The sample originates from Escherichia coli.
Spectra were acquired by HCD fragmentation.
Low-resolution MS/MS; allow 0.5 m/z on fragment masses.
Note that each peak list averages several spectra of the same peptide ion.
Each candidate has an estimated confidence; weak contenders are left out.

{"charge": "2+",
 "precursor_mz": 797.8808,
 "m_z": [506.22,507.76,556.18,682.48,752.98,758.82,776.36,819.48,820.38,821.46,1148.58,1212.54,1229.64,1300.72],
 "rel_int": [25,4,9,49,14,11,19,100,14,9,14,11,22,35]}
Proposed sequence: FM(ox)AADSHHSIVHAR (prob. 90%)
Chemical formula: C68H103N23O20S; Monoisotopic mass: 1593.7470 Da; Share of listed intensity explained: 74%; Cleavages seen: 5 of 13; Protein: Sodium/proline symporter (putP, P07117); Taxon: Escherichia coli
Annotated peaks: 682.48 is y_6 | 819.48 is y_7 | 1229.64 is y_11 | 1300.72 is y_12 | 776.36 is b_7 | 1212.54 is b_11 | 820.38 is y_7 isotope